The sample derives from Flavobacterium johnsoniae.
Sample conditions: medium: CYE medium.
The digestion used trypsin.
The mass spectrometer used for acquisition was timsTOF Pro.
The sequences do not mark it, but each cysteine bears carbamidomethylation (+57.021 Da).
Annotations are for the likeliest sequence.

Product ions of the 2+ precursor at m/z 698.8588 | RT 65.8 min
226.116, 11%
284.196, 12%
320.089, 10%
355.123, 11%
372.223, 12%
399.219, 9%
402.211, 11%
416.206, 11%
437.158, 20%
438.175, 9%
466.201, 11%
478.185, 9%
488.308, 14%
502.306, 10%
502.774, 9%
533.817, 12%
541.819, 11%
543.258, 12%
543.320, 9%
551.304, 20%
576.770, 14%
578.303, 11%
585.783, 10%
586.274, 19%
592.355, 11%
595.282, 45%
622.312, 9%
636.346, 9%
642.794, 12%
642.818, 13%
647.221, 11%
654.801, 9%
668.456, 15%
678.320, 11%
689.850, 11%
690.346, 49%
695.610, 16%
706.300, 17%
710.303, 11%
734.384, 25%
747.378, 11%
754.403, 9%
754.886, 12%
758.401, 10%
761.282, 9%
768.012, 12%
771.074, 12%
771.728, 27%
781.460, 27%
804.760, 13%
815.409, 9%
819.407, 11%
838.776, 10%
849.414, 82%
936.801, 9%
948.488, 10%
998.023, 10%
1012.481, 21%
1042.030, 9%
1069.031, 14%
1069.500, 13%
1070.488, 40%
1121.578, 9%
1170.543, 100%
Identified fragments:
| m/z | ion |
|---|---|
| 734.384 | y6 |
| 849.414 | y7 +D |
| 1012.481 | y8 +Y |
| 1069.500 | y9 +G |
| 1170.543 | y10 +T |
| 585.783 | y10^2 |
| 416.206 | y7-18^2 |
| 576.770 | y10-18^2 |
| 758.401 | b7-18 |
| 689.850 | parent-18^2 |
| 690.346 | parent-17^2 |
Putative peptide: LLTGYDLSSWNK
Chance of being right: 0.90
Could also be: none found
Mods: none
Monoisotopic mass: 1395.7034 Da
Cleavages seen: 5 of 11
Protein match: Ferrichrome-iron receptor (BKM63_15575, A0A1J7CN82)